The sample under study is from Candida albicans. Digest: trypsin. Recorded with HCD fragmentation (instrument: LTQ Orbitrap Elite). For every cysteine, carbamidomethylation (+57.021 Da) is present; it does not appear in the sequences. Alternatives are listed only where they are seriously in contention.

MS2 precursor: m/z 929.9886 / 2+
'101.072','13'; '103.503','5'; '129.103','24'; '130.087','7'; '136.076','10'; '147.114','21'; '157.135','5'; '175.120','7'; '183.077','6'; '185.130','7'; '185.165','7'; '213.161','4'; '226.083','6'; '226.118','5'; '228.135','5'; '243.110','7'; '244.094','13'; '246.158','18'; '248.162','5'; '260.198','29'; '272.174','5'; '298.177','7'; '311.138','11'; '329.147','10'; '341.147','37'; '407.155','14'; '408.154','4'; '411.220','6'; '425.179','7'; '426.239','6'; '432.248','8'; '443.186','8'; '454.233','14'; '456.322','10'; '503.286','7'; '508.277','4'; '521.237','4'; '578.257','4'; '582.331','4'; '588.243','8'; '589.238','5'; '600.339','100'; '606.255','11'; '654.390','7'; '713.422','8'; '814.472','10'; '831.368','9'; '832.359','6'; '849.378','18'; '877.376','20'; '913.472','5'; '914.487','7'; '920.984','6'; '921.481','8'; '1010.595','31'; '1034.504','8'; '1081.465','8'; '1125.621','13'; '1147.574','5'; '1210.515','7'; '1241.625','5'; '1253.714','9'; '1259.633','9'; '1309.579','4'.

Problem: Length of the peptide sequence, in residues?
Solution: The peptide is 17 residues long.

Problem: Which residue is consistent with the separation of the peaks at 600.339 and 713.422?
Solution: Observed difference: 113.083. Matching residue: leucine or isoleucine (L/I). Residue mass: 113.084.

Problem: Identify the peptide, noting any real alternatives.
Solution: EAQNYKDPVTIPAGDIK
Certainty: 0.99
Competing matches: nothing close

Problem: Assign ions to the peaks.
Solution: 600.34 (y6), 341.15 (PAGD internal), 1010.60 (y10), 260.20 (y2), 129.10 (y1-H2O), 147.11 (y1), 849.38 (b7), 454.23 (PAGDI internal), 101.07 (Q immonium), 244.09 (AGD internal), 1125.62 (y11), 311.14 (b3-H2O), 606.26 (b5), 136.08 (Y immonium), 814.47 (y8), 329.15 (b3), 1259.63 (b11), 831.37 (b7-H2O), 1253.71 (y12), 443.19 (b4), 432.25 (y4), 921.48 (parent-NH3^2), 713.42 (y7), 588.24 (b5-H2O), 243.11 (QN internal), 130.09 (y1-NH3), 503.29 (y5), 298.18 (PVT internal), 425.18 (b4-H2O), 832.36 (b7-NH3), 920.98 (parent-H2O^2), 183.08 (b2-H2O), 1241.63 (b11-H2O), 226.12 (PAG internal), 521.24 (NYKD internal), 578.26 (a5), 582.33 (y6-H2O)

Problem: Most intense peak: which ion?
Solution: The annotation at m/z 600.339 is y6, which stands for the last 6 residues (PAGDIK), charge 1+.

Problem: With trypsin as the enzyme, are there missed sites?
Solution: missed=1; after K6.